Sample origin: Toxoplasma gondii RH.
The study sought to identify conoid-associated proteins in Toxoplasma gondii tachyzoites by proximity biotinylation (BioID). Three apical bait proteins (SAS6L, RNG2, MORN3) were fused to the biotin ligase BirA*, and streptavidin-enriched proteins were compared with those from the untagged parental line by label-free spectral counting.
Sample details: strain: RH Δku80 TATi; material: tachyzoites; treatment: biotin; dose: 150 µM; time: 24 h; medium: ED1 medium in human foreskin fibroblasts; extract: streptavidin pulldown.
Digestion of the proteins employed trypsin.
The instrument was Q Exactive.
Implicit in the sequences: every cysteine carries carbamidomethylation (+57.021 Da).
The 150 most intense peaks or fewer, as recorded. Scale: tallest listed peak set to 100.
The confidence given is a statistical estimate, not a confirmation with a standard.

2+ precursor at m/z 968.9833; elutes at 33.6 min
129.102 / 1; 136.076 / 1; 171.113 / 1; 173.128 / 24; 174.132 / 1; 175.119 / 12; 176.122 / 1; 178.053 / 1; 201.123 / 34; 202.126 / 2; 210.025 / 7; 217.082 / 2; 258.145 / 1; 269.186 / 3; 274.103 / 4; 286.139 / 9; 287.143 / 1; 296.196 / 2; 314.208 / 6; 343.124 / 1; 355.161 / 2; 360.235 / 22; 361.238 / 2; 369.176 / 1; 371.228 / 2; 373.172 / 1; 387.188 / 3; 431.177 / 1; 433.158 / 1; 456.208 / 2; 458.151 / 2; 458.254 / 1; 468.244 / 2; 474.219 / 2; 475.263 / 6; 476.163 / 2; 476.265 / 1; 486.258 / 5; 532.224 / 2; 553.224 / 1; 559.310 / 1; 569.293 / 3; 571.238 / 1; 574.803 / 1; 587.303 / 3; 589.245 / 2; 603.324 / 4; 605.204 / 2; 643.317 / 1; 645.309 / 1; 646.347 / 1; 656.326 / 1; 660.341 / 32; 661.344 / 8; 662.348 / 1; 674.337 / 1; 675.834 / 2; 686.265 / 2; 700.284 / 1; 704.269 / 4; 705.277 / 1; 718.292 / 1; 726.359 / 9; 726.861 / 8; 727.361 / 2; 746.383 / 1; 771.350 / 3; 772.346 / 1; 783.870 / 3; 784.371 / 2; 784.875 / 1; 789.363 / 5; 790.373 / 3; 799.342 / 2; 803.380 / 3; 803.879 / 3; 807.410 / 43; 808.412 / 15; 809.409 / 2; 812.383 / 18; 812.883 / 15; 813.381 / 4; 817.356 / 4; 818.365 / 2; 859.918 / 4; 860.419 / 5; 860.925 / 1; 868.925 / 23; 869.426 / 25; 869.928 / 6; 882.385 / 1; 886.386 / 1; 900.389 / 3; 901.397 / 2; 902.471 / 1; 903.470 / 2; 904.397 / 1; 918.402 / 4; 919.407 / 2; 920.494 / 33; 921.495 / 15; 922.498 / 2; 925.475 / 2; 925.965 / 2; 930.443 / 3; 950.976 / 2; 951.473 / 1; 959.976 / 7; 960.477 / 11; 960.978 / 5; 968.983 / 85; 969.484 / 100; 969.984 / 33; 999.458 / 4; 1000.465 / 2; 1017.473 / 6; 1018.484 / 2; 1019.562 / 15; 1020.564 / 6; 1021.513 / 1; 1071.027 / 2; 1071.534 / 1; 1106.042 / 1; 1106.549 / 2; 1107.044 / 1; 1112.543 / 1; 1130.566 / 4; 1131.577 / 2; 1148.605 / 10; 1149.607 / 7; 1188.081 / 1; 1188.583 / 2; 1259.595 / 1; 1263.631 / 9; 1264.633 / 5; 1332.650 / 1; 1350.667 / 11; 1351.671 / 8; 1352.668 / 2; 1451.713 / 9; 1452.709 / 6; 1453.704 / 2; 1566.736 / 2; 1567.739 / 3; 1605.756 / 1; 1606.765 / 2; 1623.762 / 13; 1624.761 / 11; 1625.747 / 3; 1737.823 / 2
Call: SLIGDTSDEVIFGQDGKR (0.99)
Error: -0.9 ppm | Matched intensity: 90% | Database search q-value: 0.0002 | Taxon: Toxoplasma gondii | Order taken from the database: G16-K17
Peak assignments: int. IG (171.113), a2 (173.128), a2 iso1 (174.132), y1 (175.119), y1 iso1 (176.122), b2 (201.123), b2 iso1 (202.126), int. DT (217.082), int. GDT (274.103), int. IGD (286.139), int. IGD iso1 (287.143), b3-18 (296.196), b3 (314.208), y3 (360.235), y3 iso1 (361.238), b4 (371.228), int. IGDT (387.188), int. SDEV (431.177), int. TSDE (433.158), b5-18 (468.244), y4 (475.263), y4 iso1 (476.265), b5 (486.258), a6 (559.310), b6-18 (569.293), y10^2 (574.803), b6 (587.303), y5 (603.324), y6-17 (643.317), b7-18 (656.326), y6 (660.341), y6 iso1 (661.344), y6 iso2 (662.348), b7 (674.337), y12^2 (675.834), y13^2 (726.359), y13^2 iso1 (726.861), y13^2 iso2 (727.361), b8-18 (771.350), y14^2 (783.870), y14^2 iso1 (784.371), y14^2 iso2 (784.875), b8 (789.363), b8 iso1 (790.373), y15-18^2 (803.380), y15-18^2 iso1 (803.879), y7 (807.410), y7 iso1 (808.412), y7 iso2 (809.409), y15^2 (812.383), y15^2 iso1 (812.883), y15^2 iso2 (813.381), y16-18^2 (859.918), y16-17^2 (860.419), y16-17^2 iso1 (860.925), y16^2 (868.925), y16^2 iso1 (869.426), y16^2 iso2 (869.928), b9-18 (900.389), b9-18 iso1 (901.397), y8-17 (903.470), b9 (918.402), b9 iso1 (919.407), y8 (920.494), y8 iso1 (921.495), y8 iso2 (922.498), y17^2 (925.475), prec-18^2 (959.976), prec-17^2 (960.477), prec-17^2 iso1 (960.978), prec^2 (968.983), prec^2 iso1 (969.484), prec^2 iso2 (969.984), b10-18 (999.458), b10-18 iso1 (1000.465), b10 (1017.473), b10 iso1 (1018.484), y9 (1019.562), y9 iso1 (1020.564), b11-18 (1112.543), b11 (1130.566), b11 iso1 (1131.577), y10 (1148.605), y10 iso1 (1149.607), y11 (1263.631), y11 iso1 (1264.633), y12-18 (1332.650), y12 (1350.667), y12 iso1 (1351.671), y12 iso2 (1352.668), y13 (1451.713), y13 iso1 (1452.709), y13 iso2 (1453.704), y14 (1566.736), y14 iso1 (1567.739), y15-18 (1605.756), y15-18 iso1 (1606.765), y15 (1623.762), y15 iso1 (1624.761)